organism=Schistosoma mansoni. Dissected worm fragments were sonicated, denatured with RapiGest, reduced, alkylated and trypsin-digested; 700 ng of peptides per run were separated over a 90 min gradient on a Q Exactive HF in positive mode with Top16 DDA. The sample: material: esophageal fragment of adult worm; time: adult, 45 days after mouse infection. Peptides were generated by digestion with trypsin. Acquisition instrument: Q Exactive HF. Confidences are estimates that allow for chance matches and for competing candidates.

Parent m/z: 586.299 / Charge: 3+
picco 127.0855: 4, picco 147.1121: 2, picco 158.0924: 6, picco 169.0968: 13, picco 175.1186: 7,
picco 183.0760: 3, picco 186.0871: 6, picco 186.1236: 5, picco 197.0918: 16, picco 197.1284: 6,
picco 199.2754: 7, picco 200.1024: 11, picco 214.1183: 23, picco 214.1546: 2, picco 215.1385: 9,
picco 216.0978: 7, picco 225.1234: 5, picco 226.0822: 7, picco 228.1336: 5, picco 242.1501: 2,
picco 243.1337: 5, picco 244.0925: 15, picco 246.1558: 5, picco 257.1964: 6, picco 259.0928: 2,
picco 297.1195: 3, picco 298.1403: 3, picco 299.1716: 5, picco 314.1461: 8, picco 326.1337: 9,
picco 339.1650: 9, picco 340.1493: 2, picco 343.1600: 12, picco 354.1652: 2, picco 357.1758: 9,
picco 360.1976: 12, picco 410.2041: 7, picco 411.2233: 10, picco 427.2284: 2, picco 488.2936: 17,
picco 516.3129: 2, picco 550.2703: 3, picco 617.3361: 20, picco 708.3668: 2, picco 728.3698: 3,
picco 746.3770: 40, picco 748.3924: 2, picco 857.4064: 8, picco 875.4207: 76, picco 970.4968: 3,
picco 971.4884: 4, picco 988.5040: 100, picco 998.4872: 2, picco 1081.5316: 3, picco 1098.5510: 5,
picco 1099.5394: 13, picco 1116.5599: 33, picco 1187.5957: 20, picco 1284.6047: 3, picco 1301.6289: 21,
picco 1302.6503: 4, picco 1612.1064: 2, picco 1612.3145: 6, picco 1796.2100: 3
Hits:
#1 VNELNAQLEEEKNAR	0.99
Modified residues: none | Elemental formula: C72H121N23O28 | Calculated monoisotopic mass: 1755.8751 Da | Protein match: Putative merlin/moesin/ezrin/radixin (G4VND1) | Location: 364-378 | Protein's organism: Schistosoma mansoni
Fragment matches: 175.1186 y1; 246.1558 y2; 360.1976 y3; 488.2936 y4; 617.3361 y5; 746.3770 y6; 875.4207 y7; 988.5040 y8; 1116.5599 y9; 1187.5957 y10; 214.1183 b2; 343.1600 b3; 158.0924 y1-NH3; 728.3698 y6-H2O; 857.4064 y7-H2O; 970.4968 y8-H2O; 1098.5510 y9-H2O; 1099.5394 y9-NH3; 550.2703 y9-NH3++; 1284.6047 y11-NH3; 197.0918 b2-NH3; 326.1337 b3-NH3; 186.1236 a2; 186.0871 int. NA; 200.1024 int. AQ; 214.1546 int. QL-CO; 215.1385 int. EL-CO; 216.0978 int. NE-CO; 225.1234 int. EL-H2O; 226.0822 int. NE-H2O; 228.1336 int. LN; 242.1501 int. QL; 243.1337 int. EL; 244.0925 int. NE; 259.0928 int. EE; 299.1716 int. LNA; 314.1461 int. NAQ; 339.1650 int. NEL-H2O; 357.1758 int. NEL; 427.2284 int. LNAQ